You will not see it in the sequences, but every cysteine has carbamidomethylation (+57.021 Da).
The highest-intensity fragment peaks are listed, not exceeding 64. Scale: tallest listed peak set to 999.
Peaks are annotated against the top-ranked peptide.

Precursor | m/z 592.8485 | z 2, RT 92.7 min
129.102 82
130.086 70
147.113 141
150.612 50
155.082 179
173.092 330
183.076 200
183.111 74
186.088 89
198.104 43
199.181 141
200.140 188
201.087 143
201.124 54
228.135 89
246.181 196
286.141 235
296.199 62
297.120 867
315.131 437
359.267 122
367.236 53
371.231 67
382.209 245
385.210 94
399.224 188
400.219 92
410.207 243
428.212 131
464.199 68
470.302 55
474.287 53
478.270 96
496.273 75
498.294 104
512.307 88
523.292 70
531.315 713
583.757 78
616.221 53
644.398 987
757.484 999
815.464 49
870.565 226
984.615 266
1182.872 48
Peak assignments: y1-H2O 129.10, y1-NH3 130.09, y1 147.11, a2 173.09, b2-H2O 183.08, AN internal 186.09, NL-CO internal 200.14, b2 201.09, NL internal 228.14, y2 246.18, LGD internal 286.14, b3-H2O 297.12, b3 315.13, y3 359.27, GDIV internal 385.21, LLGD internal 399.22, a4 400.22, b4-H2O 410.21, b4 428.21, y4 474.29, b5-H2O 523.29, y5 531.32, y6 644.40, y7 757.48, y8 870.57, y9 984.62
Peptide: EANLLLGDIVK, secure
Modified residues: none
Calculated mass: 1183.6812 Da
Mass error: +1.0 ppm
Explained intensity: 81%
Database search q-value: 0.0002
Order taken from the database: E1-A2

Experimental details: The study's record names Ramazzottius varieornatus and Hypsibius exemplaris. Experimental condition: material: storage cells; treatment: starved 48 h. Proteins were digested with trypsin. Fragmentation: HCD; instrument: Orbitrap Exploris 480.